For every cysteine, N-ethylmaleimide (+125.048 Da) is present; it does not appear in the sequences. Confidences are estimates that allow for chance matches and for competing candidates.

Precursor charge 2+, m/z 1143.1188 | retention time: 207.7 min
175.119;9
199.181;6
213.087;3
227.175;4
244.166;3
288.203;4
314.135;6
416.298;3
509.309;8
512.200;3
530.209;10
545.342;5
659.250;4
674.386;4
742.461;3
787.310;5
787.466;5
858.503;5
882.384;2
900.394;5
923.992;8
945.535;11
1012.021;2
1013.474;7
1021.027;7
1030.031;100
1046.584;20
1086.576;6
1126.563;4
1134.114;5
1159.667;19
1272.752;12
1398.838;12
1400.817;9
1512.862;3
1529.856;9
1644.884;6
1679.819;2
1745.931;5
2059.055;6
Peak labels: 175.119 (y1); 288.203 (y2); 416.298 (y3); 545.342 (y4); 674.386 (y5); 787.466 (y6); 858.503 (y7); 945.535 (y8); 1046.584 (y9); 1159.667 (y10); 1272.752 (y11); 1400.817 (y12); 1529.856 (y13); 1644.884 (y14); 1745.931 (y15); 923.992 (y16(2+)); 2059.055 (y18); 1030.031 (y18(2+)); 1086.576 (y19(2+)); 227.175 (b2); 1013.474 (b9); 1126.563 (b10); 1021.027 (y18-H2O(2+)); 199.181 (a2); 1134.114 (p-H2O(2+)); 213.087 (int. PD); 314.135 (int. PDT); 530.209 (int. PDTTD); 659.250 (int. PDTTDE)
Top hit: LLPDTTDEQLLTSALEEKLR
Probability: 0.99
Monoisotopic mass: 2284.2162 Da; Precursor mass error: +3.0 ppm; Intensity explained: 86%; Order not fixed by the main ion series: P3-D4

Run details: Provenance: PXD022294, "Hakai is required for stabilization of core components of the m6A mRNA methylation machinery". Organism: Drosophila melanogaster. Sample details: strain: S2R+; material: cells; genotype: control knockdown (lacZ dsRNA). The proteins underwent trypsin digestion. Instrument: Q Exactive Plus, HCD.